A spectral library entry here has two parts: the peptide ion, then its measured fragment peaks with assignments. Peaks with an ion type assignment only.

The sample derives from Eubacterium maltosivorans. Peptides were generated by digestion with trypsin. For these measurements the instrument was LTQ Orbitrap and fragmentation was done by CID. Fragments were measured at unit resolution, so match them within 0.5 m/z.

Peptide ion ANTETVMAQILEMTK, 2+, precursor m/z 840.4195
490.25 18 y4-H2O+
508.28 100 y4+
598.27 31 b6-H2O+
621.47 22 y5+
804.85 25 y14++
831.71 71 precursor-H2O++
862.35 23 y7+
946.23 15 b9+
1064.62 98 y9+
1065.62 44 y9+ iso1
1154.58 99 b11-H2O+
1172.41 98 b11+
1173.45 64 b11+ iso1
1515.72 48 b14-H2O+
Est. probability: 99%

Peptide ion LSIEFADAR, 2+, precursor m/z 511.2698
175.12 10 y1+
200.98 16 b2+
246.18 40 y2+
296.15 10 b3-H2O+
361.17 28 y3+
411.50 55 y7++
432.25 46 y4+
433.31 10 y4+ iso1
443.14 38 b4+
502.21 53 precursor-H2O++
572.20 18 b5-H2O+
579.39 91 y5+
580.45 14 y5+ iso1
708.50 100 y6+
709.55 11 y6+ iso1
776.32 17 b7+
821.55 67 y7+
822.57 16 y7+ iso1
908.55 27 y8+
Est. probability: 99%